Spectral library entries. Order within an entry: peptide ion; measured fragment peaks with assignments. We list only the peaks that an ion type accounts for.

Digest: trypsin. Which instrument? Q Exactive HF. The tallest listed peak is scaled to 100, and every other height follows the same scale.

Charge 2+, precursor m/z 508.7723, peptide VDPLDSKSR
- Masse 175.119 Int. 42 y1
- Masse 187.108 Int. 37 a2
- Masse 326.170 Int. 21 internal DPL
- Masse 477.277 Int. 75 y4
- Masse 592.306 Int. 100 y5
- Masse 705.389 Int. 69 y6
- Masse 784.427 Int. 22 y7-H2O
- Masse 802.437 Int. 35 y7
Chance of being right: 99%

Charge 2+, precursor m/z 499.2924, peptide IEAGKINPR
- Masse 129.067 Int. 10 internal AG
- Masse 158.092 Int. 12 y1-NH3
- Masse 175.119 Int. 61 y1
- Masse 186.124 Int. 30 internal GK
- Masse 212.104 Int. 9 internal NP
- Masse 215.139 Int. 57 a2
- Masse 243.134 Int. 40 b2
- Masse 255.144 Int. 28 y2-NH3
- Masse 272.172 Int. 44 y2
- Masse 314.169 Int. 9 b3
- Masse 369.188 Int. 15 y3-NH3
- Masse 378.229 Int. 9 y7 2+
- Masse 386.214 Int. 27 y3
- Masse 433.743 Int. 13 y8-H2O 2+
- Masse 627.386 Int. 10 y5
- Masse 684.413 Int. 38 y6
- Masse 755.454 Int. 100 y7
- Masse 884.490 Int. 32 y8
Chance of being right: 99%

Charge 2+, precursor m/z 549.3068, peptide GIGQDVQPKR
- Masse 143.118 Int. 100 a2
- Masse 171.114 Int. 41 b2
- Masse 175.119 Int. 58 y1
- Masse 226.120 Int. 20 internal QP
- Masse 226.155 Int. 25 internal PK
- Masse 383.239 Int. 21 y3-NH3
- Masse 400.266 Int. 41 y3
- Masse 627.391 Int. 21 y5
- Masse 742.426 Int. 28 y6
- Masse 927.503 Int. 49 y8
Chance of being right: 99%

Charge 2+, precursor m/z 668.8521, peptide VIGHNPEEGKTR
- Masse 175.118 Int. 21 y1
- Masse 185.165 Int. 23 a2
- Masse 213.160 Int. 5 b2
- Masse 308.171 Int. 11 internal IGH
- Masse 309.129 Int. 22 internal GHN
- Masse 379.245 Int. 23 a4
- Masse 407.240 Int. 11 b4
- Masse 461.283 Int. 20 y4
- Masse 493.289 Int. 5 a5
- Masse 521.282 Int. 8 b5
- Masse 590.327 Int. 12 y5
- Masse 799.395 Int. 5 y7-NH3
- Masse 816.420 Int. 100 y7
- Masse 913.441 Int. 10 y8-NH3
- Masse 930.466 Int. 40 y8
- Masse 1124.550 Int. 24 y10
Chance of being right: 99%